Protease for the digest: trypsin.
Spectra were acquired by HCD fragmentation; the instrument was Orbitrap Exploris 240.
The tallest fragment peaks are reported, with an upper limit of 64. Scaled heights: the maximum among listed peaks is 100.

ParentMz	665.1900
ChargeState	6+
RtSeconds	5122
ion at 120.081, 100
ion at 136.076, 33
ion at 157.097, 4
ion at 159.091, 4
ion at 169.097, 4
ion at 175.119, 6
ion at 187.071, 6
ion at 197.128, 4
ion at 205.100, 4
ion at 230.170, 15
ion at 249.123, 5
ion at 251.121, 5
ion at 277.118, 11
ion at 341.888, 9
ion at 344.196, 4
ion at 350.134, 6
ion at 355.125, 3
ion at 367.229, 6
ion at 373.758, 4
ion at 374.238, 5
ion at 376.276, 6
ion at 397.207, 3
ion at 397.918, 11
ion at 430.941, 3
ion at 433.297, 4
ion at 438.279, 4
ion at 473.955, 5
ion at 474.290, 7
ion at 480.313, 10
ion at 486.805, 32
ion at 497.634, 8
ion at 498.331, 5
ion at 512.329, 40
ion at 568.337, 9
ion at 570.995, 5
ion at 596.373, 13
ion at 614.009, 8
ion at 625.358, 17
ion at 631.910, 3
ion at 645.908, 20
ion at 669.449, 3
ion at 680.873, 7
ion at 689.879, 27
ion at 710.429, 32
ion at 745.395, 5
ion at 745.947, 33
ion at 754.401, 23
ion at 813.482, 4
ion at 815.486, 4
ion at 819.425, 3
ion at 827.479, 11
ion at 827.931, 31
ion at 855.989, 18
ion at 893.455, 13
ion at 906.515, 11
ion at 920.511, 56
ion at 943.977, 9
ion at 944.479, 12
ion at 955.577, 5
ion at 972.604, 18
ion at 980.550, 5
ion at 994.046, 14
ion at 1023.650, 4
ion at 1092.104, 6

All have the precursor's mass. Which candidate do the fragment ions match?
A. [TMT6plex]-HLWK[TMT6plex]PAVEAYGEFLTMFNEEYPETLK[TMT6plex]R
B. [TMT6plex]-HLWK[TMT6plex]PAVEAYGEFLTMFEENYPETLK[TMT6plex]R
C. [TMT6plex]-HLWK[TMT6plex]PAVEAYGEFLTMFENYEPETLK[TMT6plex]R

B
Per candidate, the matched b and y ions number 30 for A, 32 for B and 30 for C.

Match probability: 0.99
Interpreted peaks:
175.119: y1
373.758: y4^2+
438.279: y5^2+
972.604: y6
486.805: y6^2+
568.337: y7^2+
625.358: y8^2+
689.879: y9^2+
754.401: y10^2+
827.931: y11^2+
893.455: y12^2+
943.977: y13^2+
367.229: b1
480.313: b2
1023.650: b4
512.329: b4^2+
341.888: b4^3+
374.238: b5^3+
596.373: b6^2+
397.918: b6^3+
645.908: b7^2+
430.941: b7^3+
710.429: b8^2+
473.955: b8^3+
745.947: b9^2+
497.634: b9^3+
827.479: b10^2+
855.989: b11^2+
570.995: b11^3+
920.511: b12^2+
614.009: b12^3+
994.046: b13^2+
955.577: y6-17
680.873: y9-18^2+
745.395: y10-18^2+
819.425: y11-17^2+
1092.104: b15-18^2+
169.097: int PA
187.071: int GE
249.123: int EF-28
277.118: int EF
350.134: int YGE
397.207: int PAVE
120.081: imm(F)
136.076: imm(Y)
159.091: imm(W)
230.170: whole tag
474.290: b8^3+ iso1
944.479: y13^2+ iso1